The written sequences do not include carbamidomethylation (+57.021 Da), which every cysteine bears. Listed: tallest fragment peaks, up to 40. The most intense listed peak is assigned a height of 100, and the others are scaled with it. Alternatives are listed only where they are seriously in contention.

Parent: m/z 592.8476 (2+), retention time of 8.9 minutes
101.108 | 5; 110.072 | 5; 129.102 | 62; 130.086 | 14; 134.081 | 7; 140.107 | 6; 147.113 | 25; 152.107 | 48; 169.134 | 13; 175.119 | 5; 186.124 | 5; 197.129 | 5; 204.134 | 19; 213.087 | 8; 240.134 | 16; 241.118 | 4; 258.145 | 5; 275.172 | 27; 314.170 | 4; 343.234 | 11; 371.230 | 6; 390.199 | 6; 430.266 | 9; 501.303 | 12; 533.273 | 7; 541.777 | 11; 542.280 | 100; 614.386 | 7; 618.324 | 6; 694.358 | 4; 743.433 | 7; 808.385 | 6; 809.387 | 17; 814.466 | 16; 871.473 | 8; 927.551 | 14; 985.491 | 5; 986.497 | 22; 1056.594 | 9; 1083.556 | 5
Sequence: KEIAEIASK(cr)K
Probability: 99%
Modified residues: crotonylation on K9
Elemental formula: C53H93N13O17
Monoisotopic mass: 1183.6812 Da
Explained intensity: 40%
Cleavages seen: 9 of 9
Taxon: Escherichia coli
Observed mass: 1183.681 Da
Order taken from the database: none
Explained peaks: a1 101.108, y1-H2O 129.102, y1-NH3 130.086, y1 147.113, b2-H2O 240.134, b2-NH3 241.118, b2 258.145, internal-EIA 314.170, y2 343.234, b3 371.230, y3 430.266, y4 501.303, y5 614.386, y6 743.433, y7 814.466, y8 927.551, y9 1056.594

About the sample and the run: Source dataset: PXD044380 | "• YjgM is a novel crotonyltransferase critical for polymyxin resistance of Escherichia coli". Biological source: Escherichia coli. Sample details: material: whole-cell protein; genotype: wild type; extract: crotonyl-lysine peptide enrichment. Proteolysis was carried out with trypsin. The instrument in this experiment was Q Exactive; ions were fragmented by HCD.